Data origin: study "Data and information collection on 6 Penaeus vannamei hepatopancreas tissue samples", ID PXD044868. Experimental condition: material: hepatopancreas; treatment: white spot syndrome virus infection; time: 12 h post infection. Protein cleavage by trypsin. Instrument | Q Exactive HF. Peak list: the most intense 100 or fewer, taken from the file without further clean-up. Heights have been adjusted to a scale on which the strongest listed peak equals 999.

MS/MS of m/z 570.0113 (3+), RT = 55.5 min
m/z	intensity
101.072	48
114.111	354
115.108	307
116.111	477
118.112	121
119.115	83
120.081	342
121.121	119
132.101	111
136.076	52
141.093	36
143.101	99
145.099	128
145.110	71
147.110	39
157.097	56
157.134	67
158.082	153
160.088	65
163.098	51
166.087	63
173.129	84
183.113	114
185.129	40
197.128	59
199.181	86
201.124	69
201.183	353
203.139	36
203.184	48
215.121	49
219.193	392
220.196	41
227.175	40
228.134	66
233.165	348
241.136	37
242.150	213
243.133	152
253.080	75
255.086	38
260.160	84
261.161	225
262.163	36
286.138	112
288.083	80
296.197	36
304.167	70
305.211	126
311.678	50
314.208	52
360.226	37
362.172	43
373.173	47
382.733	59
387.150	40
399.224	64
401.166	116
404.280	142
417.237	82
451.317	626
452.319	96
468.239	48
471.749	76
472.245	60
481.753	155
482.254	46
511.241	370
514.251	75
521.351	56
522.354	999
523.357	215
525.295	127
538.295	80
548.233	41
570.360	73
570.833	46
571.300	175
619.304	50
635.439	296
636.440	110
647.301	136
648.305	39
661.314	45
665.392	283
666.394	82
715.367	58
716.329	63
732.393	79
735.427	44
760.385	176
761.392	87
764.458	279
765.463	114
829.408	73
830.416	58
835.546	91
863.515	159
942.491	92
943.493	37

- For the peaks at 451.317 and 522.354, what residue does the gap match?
  Observed 71.037, residue mass 71.037, matched to alanine (A).

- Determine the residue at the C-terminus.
  Lysine, written K.

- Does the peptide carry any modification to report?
  Yes. Mods: an iTRAQ 8-plex tag on K13.

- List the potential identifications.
  IFVDDGLISLIAK[+304.2054]
Estimated confidence: 0.99

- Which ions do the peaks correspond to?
  y1 451.317, y2 522.354, y3 635.439, y5 835.546, b2 261.161, b3 360.226, b6 647.301, b7 760.385, b9-H2O 942.491, a2 233.165, a6 619.304, a7 732.393, internal-DGL 286.138, internal-DDG 288.083, internal-LIS-H2O 296.197, internal-LIS 314.208, internal-FVD 362.172, internal-VDDG 387.150, internal-DGLI 399.224, internal-DDGL 401.166, cleaved tag 305.211, reporter ion 114.111, reporter ion 115.108, reporter ion 116.111, reporter ion 118.112, reporter ion 119.115, reporter ion 121.121, b2 13C 262.163, y1 13C 452.319, y2 13C 523.357, y3 13C 636.440, b6 13C 648.305, b7 13C 761.392, b9-H2O 13C 943.493